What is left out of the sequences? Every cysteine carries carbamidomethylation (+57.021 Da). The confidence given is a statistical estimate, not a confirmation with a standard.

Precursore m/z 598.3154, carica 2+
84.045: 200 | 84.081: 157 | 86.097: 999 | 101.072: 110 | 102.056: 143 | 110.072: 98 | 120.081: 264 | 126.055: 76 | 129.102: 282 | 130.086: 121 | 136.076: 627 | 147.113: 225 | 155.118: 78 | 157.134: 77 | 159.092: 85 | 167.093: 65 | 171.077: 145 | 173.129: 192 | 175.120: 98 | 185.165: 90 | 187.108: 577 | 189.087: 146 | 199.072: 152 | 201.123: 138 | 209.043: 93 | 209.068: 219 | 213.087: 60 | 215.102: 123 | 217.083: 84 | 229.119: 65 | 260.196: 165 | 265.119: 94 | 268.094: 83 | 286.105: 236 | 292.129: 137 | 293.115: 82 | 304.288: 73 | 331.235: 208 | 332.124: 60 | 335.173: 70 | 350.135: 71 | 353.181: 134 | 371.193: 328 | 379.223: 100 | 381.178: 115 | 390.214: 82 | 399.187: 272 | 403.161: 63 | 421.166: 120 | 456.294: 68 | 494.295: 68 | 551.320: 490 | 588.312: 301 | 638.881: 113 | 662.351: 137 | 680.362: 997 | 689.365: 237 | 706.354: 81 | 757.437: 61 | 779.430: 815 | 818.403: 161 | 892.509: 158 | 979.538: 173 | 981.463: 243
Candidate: ESSLVEGYALK
Reliability: almost certain, 99%
Modified residues: none
Theoretical neutral mass: 1194.6132 Da
Precursor error: +2.5 ppm
Intensity explained: 61%
Cleavages seen: 9 of 10
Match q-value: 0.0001
Protein: T-complex protein 1 subunit alpha (TGGT1_229990, A0A125YJ01)
Precursor neutral mass: 1194.616 Da
Annotated peaks: imm(L/I) = 86.097; y6 = 680.362; y7 = 779.430; imm(Y) = 136.076; y5 = 551.320; y1-H2O = 129.102; b4-H2O = 399.187; b3-H2O = 286.105; y1 = 147.113; y3 = 331.235; imm(E-H2O) = 84.045; int SL-CO = 173.129; y9 = 979.538; y2 = 260.196; y8 = 892.509; imm(K-NH3) = 84.081; b2-H2O = 199.072; a2 = 189.087; a1 = 102.056; int SL = 201.123; y6-H2O = 662.351; int GYA = 292.129; y1-NH3 = 130.086; b2 = 217.083; y7 2+ = 390.214; int EGY = 350.135; y4 = 494.295; int VE = 229.119; int EGY-H2O = 332.124

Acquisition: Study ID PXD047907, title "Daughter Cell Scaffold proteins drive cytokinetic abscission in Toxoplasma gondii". The sample material stems from Toxoplasma gondii GT1. Tachyzoite lysates immunoprecipitated with anti-HA (Protein A beads); inputs urea/trypsin digested, IPs digested with iST kit (Trypsin/LysC); nanoLC C18 90 min gradient on Q Exactive HF, DDA top20 HCD. Sample conditions: material: tachyzoites. The protein sample was treated with trypsin for digestion.